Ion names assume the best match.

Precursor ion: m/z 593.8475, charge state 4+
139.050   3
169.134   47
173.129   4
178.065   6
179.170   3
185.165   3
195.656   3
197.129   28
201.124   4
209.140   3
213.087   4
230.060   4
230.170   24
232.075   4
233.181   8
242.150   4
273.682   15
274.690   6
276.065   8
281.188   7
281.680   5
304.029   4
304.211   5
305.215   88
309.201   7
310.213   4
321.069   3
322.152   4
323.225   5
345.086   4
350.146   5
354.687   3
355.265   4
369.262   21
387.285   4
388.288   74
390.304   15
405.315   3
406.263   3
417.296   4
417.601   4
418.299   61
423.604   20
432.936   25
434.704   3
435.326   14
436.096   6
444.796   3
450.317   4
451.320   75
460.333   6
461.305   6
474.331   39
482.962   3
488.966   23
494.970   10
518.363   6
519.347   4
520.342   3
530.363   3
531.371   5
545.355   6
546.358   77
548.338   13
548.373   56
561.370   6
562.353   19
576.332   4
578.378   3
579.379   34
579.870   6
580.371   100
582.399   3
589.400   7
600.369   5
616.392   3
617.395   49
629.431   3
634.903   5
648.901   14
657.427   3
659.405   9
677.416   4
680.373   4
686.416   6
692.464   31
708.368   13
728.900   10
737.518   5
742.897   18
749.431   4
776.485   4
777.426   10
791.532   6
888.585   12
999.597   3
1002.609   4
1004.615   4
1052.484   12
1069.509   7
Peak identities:
281.680 → y2-NH3²⁺
305.215 → cleaved tag
310.213 → internal-PVL
390.304 → a1
418.299 → b1
436.096 → internal-C(cam)C(cam)D
444.796 → y5²⁺
451.320 → y1
518.363 → a2
546.358 → b2
561.370 → y2-H2O
562.353 → y2-NH3
579.379 → y2
589.400 → a3
600.369 → b3-NH3
617.395 → b3
629.431 → internal-K(tmtpro)PV
692.464 → y3
708.368 → internal-C(cam)DK(tmtpro)
742.897 → b7²⁺
749.431 → a4
777.426 → b4
791.532 → y4
888.585 → y5
1052.484 → b6
Putative IDs:
  (tmtpro)-LQAC(cam)C(cam)DK(tmtpro)PVLQK(tmtpro)	99%
Theoretical neutral mass: 2371.3537 Da | Mass error: +3.0 ppm | Intensity explained: 42% | Bonds covered: 10 of 11 | Protein match: Albumin (Alb, P02770) | Location: 299-310 | Order not fixed by the main ion series: C5-D6

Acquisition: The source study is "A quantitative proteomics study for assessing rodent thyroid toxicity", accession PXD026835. Species: Rattus norvegicus. Sample conditions: strain: Wistar (RjHan:WI), male; material: liver; fraction: 1. Enzyme: trypsin. Setup: Q Exactive HF, HCD.